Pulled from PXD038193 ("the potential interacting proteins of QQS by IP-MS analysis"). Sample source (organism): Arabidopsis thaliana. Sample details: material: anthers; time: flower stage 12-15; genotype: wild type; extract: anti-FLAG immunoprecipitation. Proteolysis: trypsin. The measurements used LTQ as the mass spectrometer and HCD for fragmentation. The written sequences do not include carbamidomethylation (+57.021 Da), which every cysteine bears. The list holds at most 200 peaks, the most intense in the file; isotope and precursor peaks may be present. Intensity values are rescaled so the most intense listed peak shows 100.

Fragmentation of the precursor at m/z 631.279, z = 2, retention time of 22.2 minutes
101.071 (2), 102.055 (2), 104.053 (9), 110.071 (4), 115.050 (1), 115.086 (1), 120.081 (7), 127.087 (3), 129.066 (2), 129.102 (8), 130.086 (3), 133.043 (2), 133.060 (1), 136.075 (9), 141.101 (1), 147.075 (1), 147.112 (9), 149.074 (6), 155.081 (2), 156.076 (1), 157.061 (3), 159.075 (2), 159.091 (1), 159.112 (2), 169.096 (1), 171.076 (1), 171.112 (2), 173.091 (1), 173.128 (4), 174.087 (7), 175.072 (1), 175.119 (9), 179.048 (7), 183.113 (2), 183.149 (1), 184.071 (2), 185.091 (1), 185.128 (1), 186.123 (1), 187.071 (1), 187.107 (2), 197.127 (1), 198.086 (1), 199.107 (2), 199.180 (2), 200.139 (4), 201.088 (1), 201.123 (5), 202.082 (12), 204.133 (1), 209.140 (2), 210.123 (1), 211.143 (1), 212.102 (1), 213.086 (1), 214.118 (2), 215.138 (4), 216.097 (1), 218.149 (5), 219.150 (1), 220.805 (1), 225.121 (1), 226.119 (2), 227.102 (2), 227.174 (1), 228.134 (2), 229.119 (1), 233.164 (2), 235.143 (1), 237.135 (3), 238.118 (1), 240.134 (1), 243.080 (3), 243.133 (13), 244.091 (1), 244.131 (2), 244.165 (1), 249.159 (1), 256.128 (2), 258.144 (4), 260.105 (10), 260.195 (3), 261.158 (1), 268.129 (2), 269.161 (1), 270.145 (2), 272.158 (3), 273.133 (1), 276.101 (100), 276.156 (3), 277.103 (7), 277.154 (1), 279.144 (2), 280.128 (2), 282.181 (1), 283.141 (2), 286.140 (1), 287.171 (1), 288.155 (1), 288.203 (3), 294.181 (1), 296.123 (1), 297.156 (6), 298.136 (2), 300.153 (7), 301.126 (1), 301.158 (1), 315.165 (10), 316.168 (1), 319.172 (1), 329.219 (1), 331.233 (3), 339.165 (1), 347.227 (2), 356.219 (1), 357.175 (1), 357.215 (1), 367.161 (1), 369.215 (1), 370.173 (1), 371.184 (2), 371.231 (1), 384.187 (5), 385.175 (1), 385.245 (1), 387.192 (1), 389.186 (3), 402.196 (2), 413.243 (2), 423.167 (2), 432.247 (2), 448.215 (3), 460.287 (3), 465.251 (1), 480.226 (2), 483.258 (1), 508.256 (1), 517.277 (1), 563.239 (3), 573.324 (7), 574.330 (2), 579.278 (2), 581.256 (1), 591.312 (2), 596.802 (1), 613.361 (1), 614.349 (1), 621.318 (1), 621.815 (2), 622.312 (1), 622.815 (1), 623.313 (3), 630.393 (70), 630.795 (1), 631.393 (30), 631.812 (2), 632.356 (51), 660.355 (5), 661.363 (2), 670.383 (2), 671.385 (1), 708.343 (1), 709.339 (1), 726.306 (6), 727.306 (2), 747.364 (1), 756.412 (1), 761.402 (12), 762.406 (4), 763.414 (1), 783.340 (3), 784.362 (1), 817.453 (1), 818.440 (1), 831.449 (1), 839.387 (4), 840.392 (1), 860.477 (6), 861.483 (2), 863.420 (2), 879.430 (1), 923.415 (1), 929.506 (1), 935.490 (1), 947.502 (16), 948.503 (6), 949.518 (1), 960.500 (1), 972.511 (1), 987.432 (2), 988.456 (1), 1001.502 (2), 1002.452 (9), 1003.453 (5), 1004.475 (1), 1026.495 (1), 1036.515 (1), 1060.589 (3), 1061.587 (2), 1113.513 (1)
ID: MQYLYDESGR 90%
Calculated mass: 1260.5445 Da; Intensity explained: 11%; Cleavages seen: 7 of 9; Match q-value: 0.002; Stretches of unproven order: M1-Q2, S8-G9
Peak annotations:
101.071	Imm-Q
102.055	Imm-E
104.053	Imm-M
136.075	Imm-Y
175.119	y1
243.080	b2-NH3
260.105	b2
319.172	y3
423.167	b3
448.215	y4
563.239	y5
726.306	y6
727.306	y6 isotope
839.387	y7
840.392	y7 isotope
1002.452	y8
1003.453	y8 isotope
Further peaks fit a co-eluting peptide: NSLSVTSPESIK (2+), giving y1 147.112, b2 202.082, y2 260.195, b3 315.165, y3 347.227, b4 402.196, y5 573.324, y6 660.355, y7 761.402, y9 947.502, y10 1060.589